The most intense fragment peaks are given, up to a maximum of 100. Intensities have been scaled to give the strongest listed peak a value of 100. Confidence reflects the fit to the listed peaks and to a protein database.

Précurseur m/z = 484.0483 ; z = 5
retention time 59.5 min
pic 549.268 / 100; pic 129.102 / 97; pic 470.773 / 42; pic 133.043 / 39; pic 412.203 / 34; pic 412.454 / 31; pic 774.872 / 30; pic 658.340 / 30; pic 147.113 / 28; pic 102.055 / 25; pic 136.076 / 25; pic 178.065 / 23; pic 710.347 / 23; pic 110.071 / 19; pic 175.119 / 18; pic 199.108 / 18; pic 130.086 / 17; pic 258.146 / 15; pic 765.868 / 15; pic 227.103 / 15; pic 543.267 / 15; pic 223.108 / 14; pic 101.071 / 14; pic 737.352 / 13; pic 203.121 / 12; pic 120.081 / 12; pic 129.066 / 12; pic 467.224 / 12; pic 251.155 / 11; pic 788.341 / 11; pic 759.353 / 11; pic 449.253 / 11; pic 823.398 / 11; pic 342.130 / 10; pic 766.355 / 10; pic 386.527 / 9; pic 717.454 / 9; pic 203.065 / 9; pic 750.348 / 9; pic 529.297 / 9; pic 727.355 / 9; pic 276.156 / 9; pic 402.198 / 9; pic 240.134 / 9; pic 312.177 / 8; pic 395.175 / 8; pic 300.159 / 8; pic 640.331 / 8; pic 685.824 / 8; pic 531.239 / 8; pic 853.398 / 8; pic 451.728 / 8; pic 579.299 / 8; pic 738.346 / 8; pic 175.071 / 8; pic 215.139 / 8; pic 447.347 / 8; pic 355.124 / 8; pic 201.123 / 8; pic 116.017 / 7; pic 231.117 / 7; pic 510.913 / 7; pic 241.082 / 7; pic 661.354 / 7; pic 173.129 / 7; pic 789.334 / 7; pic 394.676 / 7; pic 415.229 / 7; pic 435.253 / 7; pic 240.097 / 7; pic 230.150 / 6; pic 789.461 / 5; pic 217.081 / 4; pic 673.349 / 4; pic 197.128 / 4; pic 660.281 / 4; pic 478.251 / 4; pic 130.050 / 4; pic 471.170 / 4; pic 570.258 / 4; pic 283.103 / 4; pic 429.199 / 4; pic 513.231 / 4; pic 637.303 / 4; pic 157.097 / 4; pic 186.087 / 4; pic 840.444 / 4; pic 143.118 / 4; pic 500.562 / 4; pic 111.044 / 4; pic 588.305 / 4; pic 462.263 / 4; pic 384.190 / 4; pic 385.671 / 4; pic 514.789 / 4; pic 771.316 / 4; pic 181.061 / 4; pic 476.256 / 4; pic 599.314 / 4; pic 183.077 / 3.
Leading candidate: TKEGLELPEDEEEKKKQEEK (0.99)
Modified residues: none; Elemental formula: C102H170N26O41; Calculated monoisotopic mass: 2415.2017 Da; Mass error: +1.4 ppm; Explained intensity: 42%; From protein: Heat shock protein HSP 90-alpha (HSP90AA1, P07900); Precursor neutral mass: 2415.205 Da
Annotated peaks:
- 147.113: y1
- 276.156: y2
- 661.354: y5
- 710.347: y11^2
- 774.872: y12^2
- 823.398: y13^2
- 549.268: y13^3
- 230.150: b2
- 529.297: b5
- 658.340: b6
- 685.824: b12^2
- 750.348: b13^2
- 543.267: b14^3
- 129.102: y1-18
- 130.086: y1-17
- 258.146: y2-18
- 514.789: y8-18^2
- 765.868: y12-18^2
- 766.355: y12-17^2
- 640.331: b6-18
- 342.130: internal-PED
- 429.199: internal-EGLE
- 471.170: internal-PEDE
- 101.071: immonium Q
- 102.055: immonium E

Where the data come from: Organism of origin: Homo sapiens. Sample conditions: material: ejaculated spermatozoa. How were the ions fragmented? By HCD.